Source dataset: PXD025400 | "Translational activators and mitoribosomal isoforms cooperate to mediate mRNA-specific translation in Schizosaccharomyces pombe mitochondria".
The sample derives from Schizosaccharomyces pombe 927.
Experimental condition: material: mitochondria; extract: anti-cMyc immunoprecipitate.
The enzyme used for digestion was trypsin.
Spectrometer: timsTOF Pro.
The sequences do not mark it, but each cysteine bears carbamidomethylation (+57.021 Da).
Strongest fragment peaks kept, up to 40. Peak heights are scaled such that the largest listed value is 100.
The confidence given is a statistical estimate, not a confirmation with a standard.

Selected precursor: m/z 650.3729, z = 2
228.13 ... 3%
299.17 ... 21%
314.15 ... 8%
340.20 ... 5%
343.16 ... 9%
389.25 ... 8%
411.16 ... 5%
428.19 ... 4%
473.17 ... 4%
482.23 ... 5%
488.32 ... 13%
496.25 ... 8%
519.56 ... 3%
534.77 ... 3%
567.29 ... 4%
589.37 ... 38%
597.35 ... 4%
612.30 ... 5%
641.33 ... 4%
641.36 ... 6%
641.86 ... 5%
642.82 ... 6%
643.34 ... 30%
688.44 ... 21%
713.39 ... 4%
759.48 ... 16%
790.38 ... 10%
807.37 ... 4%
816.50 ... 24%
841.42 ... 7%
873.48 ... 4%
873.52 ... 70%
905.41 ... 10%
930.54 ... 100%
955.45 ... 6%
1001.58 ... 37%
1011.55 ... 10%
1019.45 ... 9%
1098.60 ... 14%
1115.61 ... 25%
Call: AINAGGGAVTVLTR
P(correct): 0.99
Also possible: nothing close
Bond coverage: 10 of 13 | Source protein: 3-hydroxy-3-methylglutaryl-coenzyme A reductase (hmg1, Q10283) | Measured neutral mass: 1298.731 Da | Order not fixed by the main ion series: A1-I2, L12-R14
Peak annotations:
- y10, 930.54
- y9, 873.52
- y5, 589.37
- y11, 1001.58
- y12, 1115.61
- y8, 816.50
- b3, 299.17
- y6, 688.44
- y7, 759.48
- y12-NH3, 1098.60
- y4, 488.32
- y3, 389.25
- parent-H2O++, 641.36
- parent-NH3++, 641.86
- b8, 612.30
- int IN, 228.13